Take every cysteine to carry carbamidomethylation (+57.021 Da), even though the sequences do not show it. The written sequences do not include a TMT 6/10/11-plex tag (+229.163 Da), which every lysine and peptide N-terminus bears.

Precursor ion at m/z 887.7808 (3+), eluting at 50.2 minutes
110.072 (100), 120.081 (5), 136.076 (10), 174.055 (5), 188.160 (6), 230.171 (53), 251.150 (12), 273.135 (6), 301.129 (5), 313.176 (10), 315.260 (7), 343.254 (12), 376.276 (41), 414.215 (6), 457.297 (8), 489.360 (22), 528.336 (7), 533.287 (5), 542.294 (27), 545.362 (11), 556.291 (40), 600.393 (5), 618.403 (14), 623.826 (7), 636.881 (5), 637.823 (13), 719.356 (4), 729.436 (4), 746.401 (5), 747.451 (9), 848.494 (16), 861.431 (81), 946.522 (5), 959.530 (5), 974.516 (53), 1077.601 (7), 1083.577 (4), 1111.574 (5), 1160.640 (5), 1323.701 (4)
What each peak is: 376.276 = y1, 489.360 = y2, 618.403 = y3, 747.451 = y4, 848.494 = y5, 1077.601 = y7, 343.254 = b1, 457.297 = b2, 528.336 = b3, 746.401 = b4, 861.431 = b5, 974.516 = b6, 1111.574 = b7, 556.291 = b7²⁺, 637.823 = b8²⁺, 719.356 = b9²⁺, 600.393 = y3-H2O, 729.436 = y4-H2O, 959.530 = y6-NH3, 1160.640 = y8-CH4SO, 1323.701 = y9-CH4SO, 315.260 = a1, 946.522 = a6, 1083.577 = a7, 251.150 = LH internal, 273.135 = HY-CO internal, 301.129 = HY internal, 414.215 = LHY internal, 110.072 = H immonium, 136.076 = Y immonium, 230.171 = intact tag
Best hit: INAW[+31.9898]DLHYYM[+15.9949]TQTEELK [probable]
Modified residues: dioxidation on W4 and oxidation on M10
Calculated mass: 2660.3198 Da
Precursor error: +0.3 ppm
Matched intensity: 88%
Bonds covered: 15 of 16
From protein: Neurolysin, mitochondrial (Nln, Q91YP2)
Residues: 356-372
Observed mass: 2660.321 Da

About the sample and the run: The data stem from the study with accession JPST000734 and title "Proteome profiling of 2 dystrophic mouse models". Sample: Mus musculus. Sample details: strain: C57BL/6 background; material: tibialis anterior muscle; health: mixed: healthy and Duchenne muscular dystrophy models; time: 16 weeks of age; multiplexed genotypes: wild type, mdx, mdx52 (3 mice each); fraction: IEF fraction 62. The protein sample was treated with trypsin for digestion. Instrument: Q Exactive, HCD.